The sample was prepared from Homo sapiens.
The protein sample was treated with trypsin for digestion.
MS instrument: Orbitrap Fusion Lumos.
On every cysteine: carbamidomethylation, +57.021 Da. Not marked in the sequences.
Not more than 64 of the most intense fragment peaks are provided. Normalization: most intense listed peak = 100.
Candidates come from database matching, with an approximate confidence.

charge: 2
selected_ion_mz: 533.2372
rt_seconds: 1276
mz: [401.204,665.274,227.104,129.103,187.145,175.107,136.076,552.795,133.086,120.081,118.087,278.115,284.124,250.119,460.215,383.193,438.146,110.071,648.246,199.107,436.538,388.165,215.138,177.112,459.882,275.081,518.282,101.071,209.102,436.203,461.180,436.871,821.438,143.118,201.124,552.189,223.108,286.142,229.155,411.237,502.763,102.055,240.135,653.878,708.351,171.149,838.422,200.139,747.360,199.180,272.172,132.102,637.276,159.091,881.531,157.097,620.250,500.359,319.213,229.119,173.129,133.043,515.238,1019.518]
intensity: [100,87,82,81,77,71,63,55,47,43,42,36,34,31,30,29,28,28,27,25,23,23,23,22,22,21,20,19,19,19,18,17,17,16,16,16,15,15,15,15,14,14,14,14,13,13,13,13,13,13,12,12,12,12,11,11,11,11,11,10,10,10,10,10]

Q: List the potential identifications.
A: NYCNLPEGV - 0.99

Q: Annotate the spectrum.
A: y4 at 401.20, b5 at 665.27, y2 at 175.11, Y immonium at 136.08, y1 at 118.09, b2 at 278.12, internal PEG at 284.12, a2 at 250.12, y4-H2O at 383.19, b3 at 438.15, b5-NH3 at 648.25, internal CNL at 388.17, b4 at 552.19, y3-H2O at 286.14, E immonium at 102.06, a5 at 637.28, y2-H2O at 157.10, C(cam) immonium at 133.04

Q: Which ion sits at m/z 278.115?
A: Peak at m/z 278.115, assigned b2: the first 2 residues (NY), charge 1+.

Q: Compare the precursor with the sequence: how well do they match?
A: The m/z calculates to 533.2371, so the error is +0.1 ppm.